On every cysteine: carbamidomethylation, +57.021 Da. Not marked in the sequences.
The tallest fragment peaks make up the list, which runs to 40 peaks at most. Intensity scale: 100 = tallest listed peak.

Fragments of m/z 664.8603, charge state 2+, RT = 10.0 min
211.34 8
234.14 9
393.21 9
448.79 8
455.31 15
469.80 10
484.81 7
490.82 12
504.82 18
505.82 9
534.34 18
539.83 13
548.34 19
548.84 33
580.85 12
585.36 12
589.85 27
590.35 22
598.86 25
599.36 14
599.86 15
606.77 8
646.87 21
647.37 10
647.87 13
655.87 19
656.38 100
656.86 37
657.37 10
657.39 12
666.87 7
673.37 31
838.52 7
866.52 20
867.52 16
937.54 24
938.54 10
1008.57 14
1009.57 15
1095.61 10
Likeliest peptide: IREKEPIAASTN, probability 99%
Modified residues: none | Calculated monoisotopic mass: 1327.7096 Da | Precursor error: -2.7 ppm | Cleavages seen: 6 of 11 | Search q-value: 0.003 | Taxon: Homo sapiens | Specificity: one end was not made by the enzyme | Residues whose order the peaks leave open: I1-E5, P6-I7
Annotation: y2+ 234.14; b9++ 504.82; b10++ 548.34; b11++ 598.86; precursor-H2O++ 655.87; y7+ 673.37; a7+ 838.52; b7+ 866.52; b8+ 937.54; b8+ iso1 938.54; b9+ 1008.57; b10+ 1095.61

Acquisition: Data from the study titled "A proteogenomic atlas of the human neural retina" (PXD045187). Sample source (organism): Homo sapiens. Recorded for this sample: material: neural retina; clinical group: healthy (no visual impairment). Protein digestion was performed with chymotrypsin. The instrument used was timsTOF Pro 2. Fragment tolerance: 0.5 m/z.